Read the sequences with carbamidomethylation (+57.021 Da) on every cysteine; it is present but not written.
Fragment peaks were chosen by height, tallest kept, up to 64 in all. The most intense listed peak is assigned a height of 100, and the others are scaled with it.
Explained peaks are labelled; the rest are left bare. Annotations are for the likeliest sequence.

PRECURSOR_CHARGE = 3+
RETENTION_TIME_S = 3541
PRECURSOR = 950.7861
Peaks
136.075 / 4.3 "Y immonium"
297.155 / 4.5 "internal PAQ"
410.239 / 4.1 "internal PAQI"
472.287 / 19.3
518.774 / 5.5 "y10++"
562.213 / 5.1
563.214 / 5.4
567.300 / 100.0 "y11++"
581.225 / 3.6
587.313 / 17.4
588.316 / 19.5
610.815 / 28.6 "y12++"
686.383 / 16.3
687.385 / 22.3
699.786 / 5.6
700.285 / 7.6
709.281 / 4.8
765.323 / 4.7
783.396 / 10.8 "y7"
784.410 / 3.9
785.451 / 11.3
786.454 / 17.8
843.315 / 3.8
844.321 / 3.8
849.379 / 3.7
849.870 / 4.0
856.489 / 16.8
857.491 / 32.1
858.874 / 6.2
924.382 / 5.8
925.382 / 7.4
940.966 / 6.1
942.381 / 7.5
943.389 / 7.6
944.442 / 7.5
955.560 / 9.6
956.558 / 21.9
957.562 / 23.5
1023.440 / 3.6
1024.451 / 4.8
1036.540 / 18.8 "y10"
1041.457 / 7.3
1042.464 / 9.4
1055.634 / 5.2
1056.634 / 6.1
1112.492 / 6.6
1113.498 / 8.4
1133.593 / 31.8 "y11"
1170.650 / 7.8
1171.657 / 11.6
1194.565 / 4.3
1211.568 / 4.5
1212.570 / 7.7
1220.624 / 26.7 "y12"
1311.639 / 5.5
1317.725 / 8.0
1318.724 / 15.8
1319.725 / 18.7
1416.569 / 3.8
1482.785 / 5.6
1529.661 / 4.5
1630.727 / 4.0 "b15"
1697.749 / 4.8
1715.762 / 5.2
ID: CSSSSSYPAQISYLVSPPGVSIASYSR
Probability correct: 0.60
Alternative assignments: something else, probability 0.40
Precursor neutral mass: 2849.336 Da

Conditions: Species of origin: Homo sapiens. How were the ions fragmented? By HCD.